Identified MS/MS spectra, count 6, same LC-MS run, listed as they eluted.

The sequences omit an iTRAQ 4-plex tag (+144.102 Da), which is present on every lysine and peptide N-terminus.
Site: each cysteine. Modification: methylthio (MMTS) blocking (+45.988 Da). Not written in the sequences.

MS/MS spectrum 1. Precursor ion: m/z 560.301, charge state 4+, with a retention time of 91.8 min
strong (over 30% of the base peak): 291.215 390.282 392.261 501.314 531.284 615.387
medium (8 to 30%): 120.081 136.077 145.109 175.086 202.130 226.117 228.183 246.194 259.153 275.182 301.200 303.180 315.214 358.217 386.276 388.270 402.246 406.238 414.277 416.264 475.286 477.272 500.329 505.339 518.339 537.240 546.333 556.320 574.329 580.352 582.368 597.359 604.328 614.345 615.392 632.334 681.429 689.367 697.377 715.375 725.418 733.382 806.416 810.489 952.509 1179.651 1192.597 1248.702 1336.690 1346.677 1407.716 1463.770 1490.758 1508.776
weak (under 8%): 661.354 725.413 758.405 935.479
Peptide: RAPQQLNSFLSDYPADK (0.90)
Peak identities: imm(F) = 120.081 | imm(Y) = 136.077 | whole tag = 145.109 | y1 = 291.215 | y2 = 406.238 | y3 = 477.272 | y4-H2O = 556.320 | y4 = 574.329 | b4 = 597.359 | b5 = 725.418

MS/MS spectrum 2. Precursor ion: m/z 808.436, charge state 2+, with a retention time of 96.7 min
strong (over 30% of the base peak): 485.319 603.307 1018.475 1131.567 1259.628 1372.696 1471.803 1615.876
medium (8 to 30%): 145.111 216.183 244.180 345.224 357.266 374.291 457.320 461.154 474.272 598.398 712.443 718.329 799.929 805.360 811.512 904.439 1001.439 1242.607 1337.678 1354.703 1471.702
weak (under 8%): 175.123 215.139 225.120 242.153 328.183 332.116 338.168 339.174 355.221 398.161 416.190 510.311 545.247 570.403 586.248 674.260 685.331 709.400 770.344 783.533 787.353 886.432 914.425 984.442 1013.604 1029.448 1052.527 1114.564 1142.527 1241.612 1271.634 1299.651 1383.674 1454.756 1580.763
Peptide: VLQLNVSDEEIGR (0.99)
Peak identities: a1 = 216.183 | b1 = 244.180 | y3 = 345.224 | b2 = 357.266 | a3 = 457.320 | y4 = 474.272 | b3 = 485.319 | a4 = 570.403 | b4 = 598.398 | y5 = 603.307 | b5 = 712.443 | y6 = 718.329 | y7-H2O = 787.353 | prec-NH3 2+ = 799.929 | y7 = 805.360 | b6 = 811.512 | y8-H2O = 886.432 | y8 = 904.439 | y9-NH3 = 1001.439 | y9 = 1018.475 | y10 = 1131.567 | y11-H2O = 1241.612 | y11-NH3 = 1242.607 | y11 = 1259.628 | y12-H2O = 1354.703 | y12 = 1372.696 | prec = 1615.876

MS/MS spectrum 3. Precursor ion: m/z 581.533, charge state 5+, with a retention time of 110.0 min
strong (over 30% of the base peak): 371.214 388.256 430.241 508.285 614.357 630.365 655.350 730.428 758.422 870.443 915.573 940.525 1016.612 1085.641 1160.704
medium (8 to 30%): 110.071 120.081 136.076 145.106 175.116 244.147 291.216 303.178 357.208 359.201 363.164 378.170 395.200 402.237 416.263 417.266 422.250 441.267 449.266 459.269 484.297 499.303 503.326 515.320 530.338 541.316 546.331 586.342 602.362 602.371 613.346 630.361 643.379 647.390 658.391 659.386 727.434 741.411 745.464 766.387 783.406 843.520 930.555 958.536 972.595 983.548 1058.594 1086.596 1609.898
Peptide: VDALAIAIGTSHGAYKFTRPPTGK (0.90)
Peak identities: imm(H) = 110.071 | imm(F) = 120.081 | imm(Y) = 136.076 | whole tag = 145.106 | y1 = 291.216 | b2 = 359.201 | a3 = 402.237 | b3 = 430.241 | y4 = 546.331 | b5 = 614.357 | y5 = 643.379 | b6 = 727.434

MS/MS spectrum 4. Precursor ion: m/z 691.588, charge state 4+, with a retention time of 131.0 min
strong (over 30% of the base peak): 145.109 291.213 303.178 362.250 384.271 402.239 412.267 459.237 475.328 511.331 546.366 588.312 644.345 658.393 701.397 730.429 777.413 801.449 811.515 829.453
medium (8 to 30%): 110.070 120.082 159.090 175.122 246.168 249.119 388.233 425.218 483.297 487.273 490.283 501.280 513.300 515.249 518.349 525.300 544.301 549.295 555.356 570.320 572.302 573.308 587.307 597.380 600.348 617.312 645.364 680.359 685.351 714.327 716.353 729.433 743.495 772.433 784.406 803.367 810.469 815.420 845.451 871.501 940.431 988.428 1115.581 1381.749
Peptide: TLNDLAGIEAGTM[Oxidation]NTIHSMTNDQR (0.85)
Peak identities: imm(H) = 110.070 | whole tag = 145.109 | y1 = 175.122 | y2 = 303.178 | b4 = 588.312 | b5 = 701.397 | b6 = 772.433 | b7 = 829.453 | y8 = 988.428

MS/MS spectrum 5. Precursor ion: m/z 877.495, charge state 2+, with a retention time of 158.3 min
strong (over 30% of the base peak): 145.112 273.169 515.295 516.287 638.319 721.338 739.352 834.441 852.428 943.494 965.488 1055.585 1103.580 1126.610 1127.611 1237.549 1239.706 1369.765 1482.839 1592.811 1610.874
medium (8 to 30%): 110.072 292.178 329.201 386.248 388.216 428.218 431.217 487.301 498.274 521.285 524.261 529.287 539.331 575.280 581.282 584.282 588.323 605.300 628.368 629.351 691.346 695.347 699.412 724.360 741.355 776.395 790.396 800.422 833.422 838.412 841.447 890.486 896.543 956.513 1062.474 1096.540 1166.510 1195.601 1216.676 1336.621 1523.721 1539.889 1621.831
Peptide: QIEIALTYIYGIGR (0.90)
Peak identities: b1 = 273.169 | b2 = 386.248 | a3 = 487.301 | b3-NH3 = 498.274 | b3 = 515.295 | b4 = 628.368 | b5 = 699.412 | y7 = 841.447 | y9 = 1055.585 | y10 = 1126.610 | y11 = 1239.706

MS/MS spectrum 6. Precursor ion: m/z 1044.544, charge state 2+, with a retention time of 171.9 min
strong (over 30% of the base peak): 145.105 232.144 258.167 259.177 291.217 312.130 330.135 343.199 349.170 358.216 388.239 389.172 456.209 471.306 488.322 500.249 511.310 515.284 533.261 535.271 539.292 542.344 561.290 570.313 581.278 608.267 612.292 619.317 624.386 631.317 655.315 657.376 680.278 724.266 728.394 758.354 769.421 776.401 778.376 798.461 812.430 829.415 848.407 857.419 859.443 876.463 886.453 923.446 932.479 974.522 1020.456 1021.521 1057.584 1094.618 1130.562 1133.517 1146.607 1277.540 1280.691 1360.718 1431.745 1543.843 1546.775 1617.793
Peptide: AAALADAMVTIALQAGEDGR (0.90)
Peak identities: y2 = 232.144 | y3-NH3 = 330.135 | b3 = 358.216 | b4 = 471.306 | b5 = 542.344 | b6 = 657.376 | b7 = 728.394 | y17-NH3 2+ = 857.419 | b8 = 859.443 | y11 = 1130.562 | y14 = 1431.745 | y15 = 1546.775 | y16 = 1617.793

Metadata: The sample was prepared from Acidithiobacillus ferrooxidans ATCC 53993. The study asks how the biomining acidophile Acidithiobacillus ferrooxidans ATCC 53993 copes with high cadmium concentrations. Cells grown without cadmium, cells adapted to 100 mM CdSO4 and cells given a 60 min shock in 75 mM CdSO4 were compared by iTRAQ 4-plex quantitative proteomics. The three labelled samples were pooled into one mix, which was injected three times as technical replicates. Experimental condition: strain: ATCC 53993; material: cells; itraq mix: control (114), adapted to 100 mM CdSO4 (115), 60 min shock in 75 mM CdSO4 (116). Proteins were cut into peptides with trypsin. The mass spectrometer was TripleTOF 5600.